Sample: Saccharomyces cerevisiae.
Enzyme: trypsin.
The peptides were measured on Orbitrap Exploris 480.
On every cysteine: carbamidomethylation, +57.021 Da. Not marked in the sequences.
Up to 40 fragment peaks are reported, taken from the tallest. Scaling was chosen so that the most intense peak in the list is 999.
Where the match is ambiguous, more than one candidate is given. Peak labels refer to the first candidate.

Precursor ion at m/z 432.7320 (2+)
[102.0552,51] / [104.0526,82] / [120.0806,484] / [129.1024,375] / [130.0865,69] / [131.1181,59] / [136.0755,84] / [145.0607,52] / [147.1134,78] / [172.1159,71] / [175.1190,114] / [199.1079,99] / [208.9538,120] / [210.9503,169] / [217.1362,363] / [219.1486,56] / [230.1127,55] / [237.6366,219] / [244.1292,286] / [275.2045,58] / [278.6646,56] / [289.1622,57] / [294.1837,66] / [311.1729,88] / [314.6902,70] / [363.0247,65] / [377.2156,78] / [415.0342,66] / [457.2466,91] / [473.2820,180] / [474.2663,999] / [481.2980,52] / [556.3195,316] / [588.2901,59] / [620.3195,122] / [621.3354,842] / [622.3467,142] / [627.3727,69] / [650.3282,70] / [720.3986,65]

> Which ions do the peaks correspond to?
{"120.08": "imm. F", "145.06": "b_2", "175.12": "y_1", "199.11": "int. PT", "237.64": "y_4^2", "244.13": "b_3", "311.17": "y_5^2", "377.22": "y_3", "474.27": "y_4", "621.34": "y_5", "720.40": "y_6"}

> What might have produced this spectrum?
SGVFPTTR
Est. probability: 98%

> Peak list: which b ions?
b2 and b3.

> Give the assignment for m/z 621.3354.
Assignment for m/z 621.3354: y_5, i.e. the last 5 residues (FPTTR), charge 1+.

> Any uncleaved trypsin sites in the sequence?
No missed sites.